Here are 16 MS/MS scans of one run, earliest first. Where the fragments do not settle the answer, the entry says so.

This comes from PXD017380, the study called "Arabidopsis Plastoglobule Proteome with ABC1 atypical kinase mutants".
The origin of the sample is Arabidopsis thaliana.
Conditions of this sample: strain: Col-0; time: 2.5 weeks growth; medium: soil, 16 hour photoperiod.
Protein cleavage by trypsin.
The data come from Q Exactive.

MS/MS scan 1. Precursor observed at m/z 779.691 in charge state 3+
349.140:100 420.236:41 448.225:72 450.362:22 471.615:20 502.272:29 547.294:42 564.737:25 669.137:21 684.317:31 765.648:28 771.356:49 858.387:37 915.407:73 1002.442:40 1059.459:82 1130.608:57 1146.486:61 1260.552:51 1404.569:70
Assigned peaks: b4 (448.225), b5 (547.294), y12-H2O(2+) (564.737), y6 (684.317), y7 (771.356), y8 (858.387), y9 (915.407), y10 (1002.442), y11 (1059.459), y12 (1146.486), y13 (1260.552), y15 (1404.569)
Suggested sequence: AYNVVVSAEGSNSGSGSSSSEAYK
Posterior probability: 90%
Molecular formula: C96H149N27O41 | Neutral mass: 2336.051 Da

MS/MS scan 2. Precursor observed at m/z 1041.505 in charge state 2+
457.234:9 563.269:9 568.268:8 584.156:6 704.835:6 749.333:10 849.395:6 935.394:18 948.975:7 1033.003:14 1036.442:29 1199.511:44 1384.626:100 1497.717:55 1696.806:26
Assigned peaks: b5 (457.234), y5 (563.269), b6-NH3 (568.268), y7 (749.333), y9 (935.394), y18(2+) (948.975), p-NH3(2+) (1033.003), y10 (1036.442), y11 (1199.511), y13 (1384.626), y14 (1497.717), y16 (1696.806)
Suggested sequence: ANSLAQLGKYTGEGESEEAK
Posterior probability: 99%
Molecular formula: C87H140N24O35 | Neutral mass: 2080.995 Da

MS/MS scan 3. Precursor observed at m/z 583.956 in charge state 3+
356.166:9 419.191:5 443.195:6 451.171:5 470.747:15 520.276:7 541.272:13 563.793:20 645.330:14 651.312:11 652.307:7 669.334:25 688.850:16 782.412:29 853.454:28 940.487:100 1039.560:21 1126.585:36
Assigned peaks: b3-H2O (356.166), b4-H2O (443.195), y8(2+) (470.747), y9(2+) (520.276), y4 (541.272), y10(2+) (563.793), y11(2+) (645.330), y5-H2O (651.312), y5-NH3 (652.307), y5 (669.334), y12(2+) (688.850), y6 (782.412), y7 (853.454), y8 (940.487), y9 (1039.560), y10 (1126.585)
Suggested sequence: ELMSYSVSAIQEQHK
Posterior probability: 99%
Molecular formula: C75H120N20O26S | Neutral mass: 1748.846 Da

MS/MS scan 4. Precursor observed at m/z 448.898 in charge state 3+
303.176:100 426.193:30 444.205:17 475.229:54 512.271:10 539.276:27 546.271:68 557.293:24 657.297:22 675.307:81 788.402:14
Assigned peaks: y2 (303.176), b5-H2O (426.193), b5 (444.205), y4 (475.229), b6-H2O (539.276), y5 (546.271), b6 (557.293), y6-H2O (657.297), y6 (675.307), y7 (788.402)
Suggested sequence: GGSELLIEAGDQR
Posterior probability: 99%
Molecular formula: C55H93N17O22 | Neutral mass: 1343.672 Da

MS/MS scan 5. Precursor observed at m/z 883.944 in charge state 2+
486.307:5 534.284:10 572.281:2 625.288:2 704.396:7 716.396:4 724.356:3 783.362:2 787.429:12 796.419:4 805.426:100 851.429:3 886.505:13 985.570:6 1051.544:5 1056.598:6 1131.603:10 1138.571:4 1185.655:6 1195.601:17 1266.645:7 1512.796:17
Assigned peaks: y6 (534.284), b6 (572.281), y8 (704.396), y17-NH3(2+) (783.362), y9-CH4SO (787.429), y9 (851.429), y11 (1051.544), y13-CH4SO (1131.603), y12 (1138.571), y13 (1195.601), y14 (1266.645)
Suggested sequence: AIMANAGSSLM[+15.9949]GIGTATGK
Posterior probability: 90%
Molecular formula: C72H127N21O26S2 | Neutral mass: 1765.873 Da

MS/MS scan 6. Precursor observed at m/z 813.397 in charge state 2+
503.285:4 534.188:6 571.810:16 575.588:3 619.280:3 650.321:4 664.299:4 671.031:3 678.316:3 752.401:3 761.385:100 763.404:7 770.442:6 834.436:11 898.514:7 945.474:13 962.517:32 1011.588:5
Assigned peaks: y5 (503.285), b5-NH3 (534.188), y6 (650.321), b6 (664.299), y7 (763.404), y8-CH4SO (770.442), y8 (834.436), y9-NH3 (945.474), y9 (962.517), y10-CH4SO (1011.588)
Suggested sequence: GSYENLQAIM[+15.9949]EAGVK
Posterior probability: 90%
Molecular formula: C69H112N18O25S | Neutral mass: 1624.779 Da

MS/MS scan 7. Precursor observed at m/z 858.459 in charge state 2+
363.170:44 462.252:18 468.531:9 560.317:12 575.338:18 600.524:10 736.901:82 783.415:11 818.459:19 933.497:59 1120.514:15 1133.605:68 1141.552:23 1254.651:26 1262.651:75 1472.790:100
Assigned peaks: y4 (462.252), y5 (575.338), y14(2+) (736.901), b7 (783.415), y8 (818.459), y9 (933.497), y11 (1133.605), b11 (1141.552), b12 (1254.651), y12 (1262.651), y14 (1472.790)
Suggested sequence: KDPLESIDSGVLVSEK
Posterior probability: 90%
Molecular formula: C74H126N18O28 | Neutral mass: 1714.903 Da

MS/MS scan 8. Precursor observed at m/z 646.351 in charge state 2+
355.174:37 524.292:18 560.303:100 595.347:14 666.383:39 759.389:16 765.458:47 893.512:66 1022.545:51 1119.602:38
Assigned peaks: y10(2+) (560.303), y5 (595.347), y6 (666.383), y7 (765.458), y8 (893.512), y9 (1022.545), y10 (1119.602)
Suggested sequence: ATPEQVAAYTLK
Posterior probability: 99%
Molecular formula: C58H94N14O19 | Neutral mass: 1290.687 Da

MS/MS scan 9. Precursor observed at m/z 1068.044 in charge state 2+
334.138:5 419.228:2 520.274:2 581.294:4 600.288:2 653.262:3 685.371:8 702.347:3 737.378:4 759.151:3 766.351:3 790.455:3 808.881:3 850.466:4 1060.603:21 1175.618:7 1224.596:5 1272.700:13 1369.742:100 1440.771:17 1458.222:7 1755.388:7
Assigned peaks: b3 (334.138), internal PPDPI (520.274), y5 (581.294), y13(2+) (685.371), b7-CH4SO (702.347), y7 (737.378), b7 (766.351), y8 (850.466), y10 (1060.603), y11 (1175.618), y12 (1272.700), y13 (1369.742), y14 (1440.771)
Suggested sequence: FEGITM[+15.9949]APPDPILGVSEAFK
Posterior probability: 90%
Molecular formula: C98H151N21O30S | Neutral mass: 2134.073 Da

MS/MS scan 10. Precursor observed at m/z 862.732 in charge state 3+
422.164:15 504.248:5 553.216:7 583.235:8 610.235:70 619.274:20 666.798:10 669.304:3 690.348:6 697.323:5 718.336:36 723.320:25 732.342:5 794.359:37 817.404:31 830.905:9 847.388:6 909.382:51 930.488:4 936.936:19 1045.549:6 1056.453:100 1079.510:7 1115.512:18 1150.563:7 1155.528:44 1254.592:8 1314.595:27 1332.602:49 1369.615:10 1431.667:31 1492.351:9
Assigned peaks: internal PDKY (504.248), y4 (553.216), b5-H2O (583.235), y5 (610.235), internal PDKYD (619.274), b11(2+) (666.798), y6 (723.320), y7 (794.359), y14(2+) (830.905), y8 (909.382), y16(2+) (936.936), y9 (1056.453), y19(2+) (1115.512), y10 (1155.528), y11 (1254.592), b11-H2O (1314.595), b11 (1332.602), y12 (1369.615), b12 (1431.667)
Suggested sequence: ENIEDLPDKYDVVFDAIGMC[+57.0215]DK
Posterior probability: 99%
Molecular formula: C112H172N26O40S2 | Neutral mass: 2585.174 Da

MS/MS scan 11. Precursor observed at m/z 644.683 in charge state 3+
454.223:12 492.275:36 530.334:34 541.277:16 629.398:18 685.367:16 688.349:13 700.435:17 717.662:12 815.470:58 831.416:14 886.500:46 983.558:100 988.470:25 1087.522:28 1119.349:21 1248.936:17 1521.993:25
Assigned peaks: y10(2+) (492.275), y5 (530.334), y6 (629.398), b6 (685.367), y7 (700.435), y8 (815.470), b7-NH3 (831.416), y9 (886.500), y10 (983.558)
Suggested sequence: WQIGTVYTPADAVAQALK
Posterior probability: 90%
Molecular formula: C89H138N22O26 | Neutral mass: 1931.027 Da

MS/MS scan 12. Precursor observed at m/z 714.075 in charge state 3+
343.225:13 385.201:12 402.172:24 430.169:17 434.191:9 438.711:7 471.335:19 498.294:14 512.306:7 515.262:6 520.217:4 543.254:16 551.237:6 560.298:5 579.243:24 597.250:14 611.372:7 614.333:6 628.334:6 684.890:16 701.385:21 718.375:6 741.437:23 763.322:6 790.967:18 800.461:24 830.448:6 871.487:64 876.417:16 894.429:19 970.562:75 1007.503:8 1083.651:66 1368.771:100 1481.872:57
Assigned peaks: b5-NH3 (430.169), y4 (471.335), b6-NH3 (543.254), y13(2+) (684.890), y6 (701.385), y14(2+) (741.437), y15(2+) (790.967), y7 (800.461), y8 (871.487), y9 (970.562), y10 (1083.651), y13 (1368.771), y14 (1481.872)
Suggested sequence: GFAGNIVLGDIIVAVDDKPVK
Posterior probability: 90%
Molecular formula: C98H162N24O29 | Neutral mass: 2139.203 Da

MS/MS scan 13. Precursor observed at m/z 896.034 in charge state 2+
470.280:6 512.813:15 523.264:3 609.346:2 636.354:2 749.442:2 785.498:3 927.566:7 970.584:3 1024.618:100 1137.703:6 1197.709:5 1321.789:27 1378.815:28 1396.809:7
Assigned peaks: b4 (470.280), y10(2+) (512.813), b6-H2O (636.354), b7-H2O (749.442), y9 (927.566), y10 (1024.618), y11 (1137.703), y13 (1321.789), y14 (1378.815)
Suggested sequence: LLWGPSLPPGLLISTAR
Posterior probability: 90%
Molecular formula: C85H139N21O21 | Neutral mass: 1790.053 Da

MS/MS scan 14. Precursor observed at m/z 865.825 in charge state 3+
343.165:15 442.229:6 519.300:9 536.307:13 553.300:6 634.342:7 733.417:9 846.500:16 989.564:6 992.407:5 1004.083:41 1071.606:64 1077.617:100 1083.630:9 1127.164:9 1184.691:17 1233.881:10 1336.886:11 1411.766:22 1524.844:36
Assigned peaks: b3 (343.165), b4 (442.229), y10(2+) (536.307), internal PQLVD (553.300), y6 (634.342), y7 (733.417), y8 (846.500), y19(2+) (1004.083), y10 (1071.606), y20(2+) (1077.617), y21(2+) (1127.164), y11 (1184.691), b13 (1411.766), b14 (1524.844)
Suggested sequence: DLNVFANLRPATVLPQLVDASTLK
Posterior probability: 90%
Molecular formula: C117H195N31O35 | Neutral mass: 2594.453 Da

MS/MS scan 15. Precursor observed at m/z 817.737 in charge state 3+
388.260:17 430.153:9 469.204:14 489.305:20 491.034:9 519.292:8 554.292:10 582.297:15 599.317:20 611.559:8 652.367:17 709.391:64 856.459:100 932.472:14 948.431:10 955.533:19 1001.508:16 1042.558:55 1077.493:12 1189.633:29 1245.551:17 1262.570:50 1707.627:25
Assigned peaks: y4 (388.260), b6-NH3 (469.204), y5 (489.305), b7-NH3 (582.297), b7 (599.317), y6 (652.367), y7 (709.391), y8 (856.459), b10 (948.431), y9 (955.533), y10 (1042.558), b11 (1077.493), y11 (1189.633), b13-NH3 (1245.551), b13 (1262.570)
Suggested sequence: NSGLGGLSFDEGQFSVFGYTIAGK
Posterior probability: 90%
Molecular formula: C111H163N27O36 | Neutral mass: 2450.189 Da

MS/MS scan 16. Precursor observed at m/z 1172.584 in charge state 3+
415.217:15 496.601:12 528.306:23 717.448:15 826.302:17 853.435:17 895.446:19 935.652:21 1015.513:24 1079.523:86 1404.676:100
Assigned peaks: b4 (415.217), b5 (528.306), y7 (853.435), y9 (1079.523), y12 (1404.676)
Suggested sequence: SLVDLLPEINVVAGDPYNSDPIDPEFM[+15.9949]GVEVR
Posterior probability: 60%
Neutral mass: 3514.730 Da